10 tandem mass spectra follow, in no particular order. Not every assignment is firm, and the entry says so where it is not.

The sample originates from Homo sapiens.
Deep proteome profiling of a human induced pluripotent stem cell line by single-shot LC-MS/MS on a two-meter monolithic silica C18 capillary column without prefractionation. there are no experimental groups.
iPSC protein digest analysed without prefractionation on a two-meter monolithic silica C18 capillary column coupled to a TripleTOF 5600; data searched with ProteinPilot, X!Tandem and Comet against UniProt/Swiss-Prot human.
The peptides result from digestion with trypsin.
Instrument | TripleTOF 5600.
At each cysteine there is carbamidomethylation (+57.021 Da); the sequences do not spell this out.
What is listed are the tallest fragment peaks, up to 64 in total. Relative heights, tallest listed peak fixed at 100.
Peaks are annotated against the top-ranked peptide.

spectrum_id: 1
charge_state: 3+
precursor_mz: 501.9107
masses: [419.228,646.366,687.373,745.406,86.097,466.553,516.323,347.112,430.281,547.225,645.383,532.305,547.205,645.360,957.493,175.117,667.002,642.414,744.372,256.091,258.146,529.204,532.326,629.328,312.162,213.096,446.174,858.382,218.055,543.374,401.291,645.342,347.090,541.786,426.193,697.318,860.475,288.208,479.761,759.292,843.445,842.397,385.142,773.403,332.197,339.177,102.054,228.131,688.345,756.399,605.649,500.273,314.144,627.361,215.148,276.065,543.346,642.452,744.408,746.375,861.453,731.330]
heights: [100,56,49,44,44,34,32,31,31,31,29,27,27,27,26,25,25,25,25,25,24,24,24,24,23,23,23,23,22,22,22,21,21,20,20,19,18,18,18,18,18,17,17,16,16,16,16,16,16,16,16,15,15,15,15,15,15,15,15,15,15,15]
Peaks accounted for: 332.197 is y3; 419.228 is y4; 532.305 is y5; 646.366 is y6; 745.406 is y7; 957.493 is y9; 446.174 is b4; 547.225 is b5; 759.292 is b7; 858.382 is b8; 258.146 is y2-17; 629.328 is y6-17; 529.204 is b5-18; 86.097 is immonium L/I
Peptide candidates:
1. GCEVTPDVNISGQK (prob. 0.99)
Elemental formula: C61H102N18O24S | Observed mass: 1502.710 Da

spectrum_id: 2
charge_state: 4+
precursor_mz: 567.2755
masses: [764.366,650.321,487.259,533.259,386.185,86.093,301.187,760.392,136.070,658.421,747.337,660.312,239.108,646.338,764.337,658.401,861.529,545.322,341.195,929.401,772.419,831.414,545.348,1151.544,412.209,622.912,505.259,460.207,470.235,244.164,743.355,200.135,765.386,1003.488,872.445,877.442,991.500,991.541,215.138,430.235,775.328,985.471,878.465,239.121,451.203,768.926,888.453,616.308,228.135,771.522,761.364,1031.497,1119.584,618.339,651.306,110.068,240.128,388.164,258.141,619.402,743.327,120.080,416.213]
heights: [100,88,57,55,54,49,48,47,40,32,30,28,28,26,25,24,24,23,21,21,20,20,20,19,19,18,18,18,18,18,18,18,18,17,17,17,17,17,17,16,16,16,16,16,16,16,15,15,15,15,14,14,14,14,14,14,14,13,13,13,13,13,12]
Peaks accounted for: 244.164 is y2; 301.187 is y3; 430.235 is y4; 487.259 is y5; 650.321 is y6; 764.366 is y7; 877.442 is y8; 991.500 is y9; 1151.544 is y10; 239.121 is b2; 386.185 is b3; 533.259 is b4; 646.338 is b5; 760.392 is b6; 831.414 is b7; 416.213 is b7^2+; 888.453 is b8; 470.235 is y5-17; 747.337 is y7-17; 743.355 is b6-17; 985.471 is b9-17; 505.259 is a4; 228.135 is internal-LN; 120.080 is immonium F
Peptide candidates:
1. THFFLNAGNLCNLNYGEGPK (prob. 0.99)
Elemental formula: C101H148N28O30S | Observed mass: 2265.073 Da

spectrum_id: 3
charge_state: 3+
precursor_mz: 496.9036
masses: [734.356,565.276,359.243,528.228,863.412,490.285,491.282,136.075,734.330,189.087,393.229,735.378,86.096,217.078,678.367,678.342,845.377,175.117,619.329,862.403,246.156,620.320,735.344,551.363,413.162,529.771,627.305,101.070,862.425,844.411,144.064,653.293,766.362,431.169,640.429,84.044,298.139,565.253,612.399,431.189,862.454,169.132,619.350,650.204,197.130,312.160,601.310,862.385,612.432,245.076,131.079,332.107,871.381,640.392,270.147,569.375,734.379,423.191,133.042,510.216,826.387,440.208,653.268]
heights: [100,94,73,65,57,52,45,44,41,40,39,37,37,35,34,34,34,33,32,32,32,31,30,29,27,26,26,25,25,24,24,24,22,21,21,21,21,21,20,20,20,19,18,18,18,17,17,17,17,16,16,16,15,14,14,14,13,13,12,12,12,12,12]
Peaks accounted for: 175.117 is y1; 246.156 is y2; 359.243 is y3; 490.285 is y4; 619.329 is y5; 734.356 is y6; 862.403 is y7; 529.771 is y9^2+; 217.078 is b2; 431.169 is b4; 528.228 is b5; 627.305 is b6; 601.310 is y5-18; 844.411 is y7-18; 845.377 is y7-17; 423.191 is y7-17^2+; 678.342 is y12-18^2+; 298.139 is b3-18; 413.162 is b4-18; 510.216 is b5-18; 189.087 is a2; 169.132 is internal-PV-28; 197.130 is internal-PV; 245.076 is internal-DE; 84.044 is immonium E-18; 86.096 is immonium L/I; 101.070 is immonium Q
Peptide candidates:
1. DTVDPVQDEMLAR (prob. 0.99)
Elemental formula: C61H101N17O24S | Observed mass: 1487.689 Da

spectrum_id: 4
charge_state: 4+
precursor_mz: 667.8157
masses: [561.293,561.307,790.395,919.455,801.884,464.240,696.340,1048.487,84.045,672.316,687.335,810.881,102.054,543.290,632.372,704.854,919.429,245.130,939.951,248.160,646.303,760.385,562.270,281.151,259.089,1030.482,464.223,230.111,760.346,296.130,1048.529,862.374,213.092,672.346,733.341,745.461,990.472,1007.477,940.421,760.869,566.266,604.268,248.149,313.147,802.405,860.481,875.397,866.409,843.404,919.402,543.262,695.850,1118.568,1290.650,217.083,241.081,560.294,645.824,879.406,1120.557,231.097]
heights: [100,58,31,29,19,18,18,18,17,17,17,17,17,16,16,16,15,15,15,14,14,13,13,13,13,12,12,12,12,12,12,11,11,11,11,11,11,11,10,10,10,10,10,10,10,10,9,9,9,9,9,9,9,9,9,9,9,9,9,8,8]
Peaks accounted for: 248.160 is y2; 464.240 is y4; 561.293 is y5; 281.151 is y5^2+; 790.395 is y7; 919.429 is y8; 1048.487 is y9; 632.372 is b5; 745.461 is b6; 860.481 is b7; 1118.568 is b9; 696.340 is b12^2+; 760.346 is b13^2+; 810.881 is b14^2+; 875.397 is b15^2+; 990.472 is b17^2+; 543.290 is y5-18; 672.316 is y6-17; 1030.482 is y9-18; 566.266 is y10-18^2+; 687.335 is b12-18^2+; 801.884 is b14-18^2+; 866.409 is b15-18^2+; 217.083 is internal-DT; 231.097 is internal-TE; 245.130 is internal-PF; 84.045 is immonium E-18
Peptide candidates:
1. KKPFMLDEEGDTQTEETQPSETK (prob. 0.90)
Elemental formula: C112H178N28O45S | Observed mass: 2667.234 Da

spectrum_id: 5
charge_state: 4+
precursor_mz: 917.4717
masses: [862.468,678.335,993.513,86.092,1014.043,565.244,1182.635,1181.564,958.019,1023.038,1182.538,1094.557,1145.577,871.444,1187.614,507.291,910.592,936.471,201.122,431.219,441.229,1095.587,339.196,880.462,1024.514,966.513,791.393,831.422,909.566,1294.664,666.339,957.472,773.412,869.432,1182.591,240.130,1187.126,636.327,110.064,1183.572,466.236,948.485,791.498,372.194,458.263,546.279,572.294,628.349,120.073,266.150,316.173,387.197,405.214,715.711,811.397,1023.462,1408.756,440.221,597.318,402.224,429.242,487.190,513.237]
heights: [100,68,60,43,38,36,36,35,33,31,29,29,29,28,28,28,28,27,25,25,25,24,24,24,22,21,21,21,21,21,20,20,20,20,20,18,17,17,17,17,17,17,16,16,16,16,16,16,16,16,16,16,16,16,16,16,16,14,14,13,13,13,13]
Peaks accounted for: 405.214 is y3; 565.244 is y4; 678.335 is y5; 791.393 is y6; 862.468 is y7; 993.513 is y8; 1094.557 is y9; 1294.664 is y11; 1187.126 is y22^2+; 1023.462 is b9; 1181.564 is b11; 880.462 is b17^2+; 1023.038 is b20^2+; 387.197 is y3-18; 773.412 is y6-18; 871.444 is b17-18^2+; 957.472 is b19-18^2+; 1014.043 is b20-18^2+; 201.122 is a2; 316.173 is internal-MAL; 429.242 is internal-TLVD
Peptide candidates:
1. VEEEHTNAIGTLHGGLTATLVDNISTMALLCTER (prob. 0.60)
2. anything else (prob. 0.40)
Observed mass: 3665.858 Da

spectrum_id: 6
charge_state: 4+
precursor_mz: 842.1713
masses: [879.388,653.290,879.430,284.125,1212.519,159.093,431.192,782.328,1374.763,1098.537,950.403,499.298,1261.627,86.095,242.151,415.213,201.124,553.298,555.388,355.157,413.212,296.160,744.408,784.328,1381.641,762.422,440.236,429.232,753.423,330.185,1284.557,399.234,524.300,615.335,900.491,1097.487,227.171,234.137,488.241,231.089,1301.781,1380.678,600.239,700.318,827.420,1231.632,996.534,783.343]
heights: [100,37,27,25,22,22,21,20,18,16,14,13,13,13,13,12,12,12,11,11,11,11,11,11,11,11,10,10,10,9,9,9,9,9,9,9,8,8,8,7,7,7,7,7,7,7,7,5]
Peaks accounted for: 653.290 is y5; 782.328 is y6; 879.388 is y7; 950.403 is y8; 1097.487 is y9; 1212.519 is y10; 762.422 is b7; 1261.627 is b12; 431.192 is y7-18^2+; 330.185 is b3-18; 744.408 is b7-18; 284.125 is internal-PAD; 86.095 is immonium L/I; 159.093 is immonium W
Peptide candidates:
1. FSLEALTGPDTELWLIQAPADFAPECFNGR (prob. 0.60)
2. anything else (prob. 0.40)
Observed mass: 3364.656 Da

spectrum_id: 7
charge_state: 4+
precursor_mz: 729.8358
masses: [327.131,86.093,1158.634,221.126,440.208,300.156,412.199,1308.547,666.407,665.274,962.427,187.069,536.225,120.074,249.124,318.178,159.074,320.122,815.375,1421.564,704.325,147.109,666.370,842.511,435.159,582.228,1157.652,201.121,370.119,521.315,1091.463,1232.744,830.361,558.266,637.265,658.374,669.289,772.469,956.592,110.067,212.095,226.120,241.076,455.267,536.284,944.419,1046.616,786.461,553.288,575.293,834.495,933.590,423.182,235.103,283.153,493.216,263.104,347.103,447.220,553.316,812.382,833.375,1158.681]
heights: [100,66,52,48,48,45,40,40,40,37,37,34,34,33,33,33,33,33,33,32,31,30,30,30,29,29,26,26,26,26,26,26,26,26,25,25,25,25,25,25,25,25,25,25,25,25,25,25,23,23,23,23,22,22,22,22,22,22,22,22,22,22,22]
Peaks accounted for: 318.178 is y3; 447.220 is y4; 704.325 is y6; 833.375 is y7; 1091.463 is y9; 1421.564 is y12; 249.124 is b2; 815.375 is y14-18^2+; 221.126 is a2
Peptide candidates:
1. TFFGDDFIPNDILIGCEEEEQENGK (prob. 0.90)
Elemental formula: C127H186N30O47S | Observed mass: 2915.314 Da

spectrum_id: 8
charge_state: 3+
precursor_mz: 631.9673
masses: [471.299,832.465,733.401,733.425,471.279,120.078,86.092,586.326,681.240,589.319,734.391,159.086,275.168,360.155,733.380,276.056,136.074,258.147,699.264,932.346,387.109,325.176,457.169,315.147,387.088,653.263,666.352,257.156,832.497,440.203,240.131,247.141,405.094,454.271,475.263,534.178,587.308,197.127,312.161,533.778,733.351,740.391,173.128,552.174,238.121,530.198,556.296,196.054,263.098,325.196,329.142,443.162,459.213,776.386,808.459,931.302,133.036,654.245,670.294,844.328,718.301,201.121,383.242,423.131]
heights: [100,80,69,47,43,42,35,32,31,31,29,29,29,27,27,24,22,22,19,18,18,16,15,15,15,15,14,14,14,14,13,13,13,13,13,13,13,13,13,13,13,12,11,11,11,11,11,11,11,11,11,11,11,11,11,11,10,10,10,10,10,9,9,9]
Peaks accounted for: 275.168 is y2; 471.299 is y4; 586.326 is y5; 733.380 is y6; 832.465 is y7; 552.174 is b4; 258.147 is y2-17; 454.271 is y4-17; 589.319 is y10-18^2+; 681.240 is b5-18; 360.155 is internal-FDP; 120.078 is immonium F; 136.074 is immonium Y
Peptide candidates:
1. EDCFFYSLVFDPVQK (prob. 0.90)
Elemental formula: C89H124N18O26S | Observed mass: 1892.880 Da

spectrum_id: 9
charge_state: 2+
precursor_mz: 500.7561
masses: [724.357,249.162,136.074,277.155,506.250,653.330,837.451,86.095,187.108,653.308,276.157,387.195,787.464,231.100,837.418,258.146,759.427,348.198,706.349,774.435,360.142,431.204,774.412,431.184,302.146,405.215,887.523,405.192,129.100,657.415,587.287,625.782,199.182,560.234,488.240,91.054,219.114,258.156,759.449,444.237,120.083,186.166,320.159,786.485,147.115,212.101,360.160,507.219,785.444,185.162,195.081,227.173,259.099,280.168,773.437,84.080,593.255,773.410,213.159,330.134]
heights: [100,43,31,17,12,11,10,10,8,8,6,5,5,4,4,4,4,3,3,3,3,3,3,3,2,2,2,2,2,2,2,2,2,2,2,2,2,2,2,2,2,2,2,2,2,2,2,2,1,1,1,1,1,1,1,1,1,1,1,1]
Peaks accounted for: 147.115 is y1; 276.157 is y2; 405.192 is y3; 506.250 is y4; 653.308 is y5; 724.357 is y6; 837.451 is y7; 277.155 is b2; 348.198 is b3; 258.146 is y2-18; 387.195 is y3-18; 488.240 is y4-18; 706.349 is y6-18; 249.162 is a2; 219.114 is internal-AF; 231.100 is internal-TE; 360.142 is internal-TEE; 84.080 is immonium K-17; 86.095 is immonium L/I; 120.083 is immonium F; 136.074 is immonium Y
Peptide candidates:
1. YLAFTEEK (prob. 0.99)
Elemental formula: C47H69N9O15 | Observed mass: 999.498 Da

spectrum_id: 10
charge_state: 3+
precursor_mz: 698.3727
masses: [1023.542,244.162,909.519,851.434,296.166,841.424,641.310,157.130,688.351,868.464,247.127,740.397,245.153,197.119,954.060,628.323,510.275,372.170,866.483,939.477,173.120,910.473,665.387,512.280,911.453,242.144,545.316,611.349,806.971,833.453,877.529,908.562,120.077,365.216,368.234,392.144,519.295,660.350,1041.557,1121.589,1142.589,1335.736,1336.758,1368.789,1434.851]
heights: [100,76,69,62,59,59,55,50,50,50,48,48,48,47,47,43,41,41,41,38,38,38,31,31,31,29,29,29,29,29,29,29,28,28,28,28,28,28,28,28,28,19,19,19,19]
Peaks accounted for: 365.216 is y3; 740.397 is y6; 868.464 is y7; 939.477 is y8; 641.310 is b6; 841.424 is b8; 1041.557 is b10; 851.434 is y7-17; 1121.589 is y10-18; 909.519 is y16-18^2+; 1023.542 is b10-18
Peptide candidates:
1. GAEFHVSLLSIAQLFDFAK (prob. 0.90)
Elemental formula: C99H149N23O27 | Observed mass: 2092.096 Da